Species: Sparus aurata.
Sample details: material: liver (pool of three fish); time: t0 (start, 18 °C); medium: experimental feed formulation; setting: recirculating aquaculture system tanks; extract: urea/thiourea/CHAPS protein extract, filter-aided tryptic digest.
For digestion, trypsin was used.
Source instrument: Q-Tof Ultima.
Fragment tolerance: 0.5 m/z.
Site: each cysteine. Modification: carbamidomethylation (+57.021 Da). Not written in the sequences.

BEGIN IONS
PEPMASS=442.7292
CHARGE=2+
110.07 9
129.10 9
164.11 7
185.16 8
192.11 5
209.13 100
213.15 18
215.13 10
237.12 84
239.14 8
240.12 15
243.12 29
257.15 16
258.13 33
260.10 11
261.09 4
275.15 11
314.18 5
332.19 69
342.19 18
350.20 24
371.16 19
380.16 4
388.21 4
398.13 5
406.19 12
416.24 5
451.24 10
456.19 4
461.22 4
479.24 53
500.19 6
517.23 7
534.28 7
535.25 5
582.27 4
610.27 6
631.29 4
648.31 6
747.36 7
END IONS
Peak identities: y2 +QK at 275.15 | y3 +M at 406.19 | y5 +LE at 648.31 | y6 +V at 747.36 | b2 +HV at 237.12 | b3 +L at 350.20 | b4 +E at 479.24 | b4++ at 240.12 | b5 +M at 610.27 | y1-H2O at 129.10 | y2-H2O at 257.15 | y2-NH3 at 258.13 | y3-H2O at 388.21 | y4-H2O at 517.23 | y5-NH3 at 631.29 | b3-H2O at 332.19 | b4-H2O at 461.22 | a2 at 209.13 | a4 at 451.24 | a5 at 582.27
Proposed peptide: HVLEMQK
Conf.: 99%
Modifications: none
Neutral mass: 883.444 Da